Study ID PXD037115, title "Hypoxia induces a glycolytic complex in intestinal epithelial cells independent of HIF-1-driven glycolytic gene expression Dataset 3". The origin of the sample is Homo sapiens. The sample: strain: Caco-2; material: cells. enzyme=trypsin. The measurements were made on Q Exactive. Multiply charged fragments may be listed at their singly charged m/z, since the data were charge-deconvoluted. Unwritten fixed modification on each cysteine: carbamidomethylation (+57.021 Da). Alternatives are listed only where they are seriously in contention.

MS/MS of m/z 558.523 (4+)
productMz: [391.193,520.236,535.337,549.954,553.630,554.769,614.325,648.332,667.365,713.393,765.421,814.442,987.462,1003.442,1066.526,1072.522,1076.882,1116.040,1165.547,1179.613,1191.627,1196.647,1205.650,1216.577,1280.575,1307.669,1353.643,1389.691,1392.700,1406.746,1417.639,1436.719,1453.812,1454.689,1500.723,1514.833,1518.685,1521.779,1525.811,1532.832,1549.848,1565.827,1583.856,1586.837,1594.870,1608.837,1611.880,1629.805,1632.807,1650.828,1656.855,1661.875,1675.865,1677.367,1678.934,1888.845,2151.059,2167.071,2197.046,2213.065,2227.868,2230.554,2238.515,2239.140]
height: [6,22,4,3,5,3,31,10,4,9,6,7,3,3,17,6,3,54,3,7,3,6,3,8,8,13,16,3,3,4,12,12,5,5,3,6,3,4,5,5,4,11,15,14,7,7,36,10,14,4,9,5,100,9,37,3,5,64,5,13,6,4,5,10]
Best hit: LRGTADVTHDLQEM(ox)KEESR - firm
Intensity explained: 33%; Taxon: Homo sapiens; Order taken from the database: L1-D6, E17-R19
Peak assignments: 391.193 = y3 | 520.236 = y4 | 614.325 = b6 | 648.332 = y5 | 713.393 = b7 | 814.442 = b8 | 1066.526 = b10 | 1116.040 = prec++ | 1165.547 = y9 | 1179.613 = b11 | 1216.577 = y10-CH4SO | 1280.575 = y10 | 1307.669 = b12 | 1353.643 = y11-CH4SO | 1417.639 = y11 | 1436.719 = b13 | 1454.689 = y12-CH4SO | 1518.685 = y12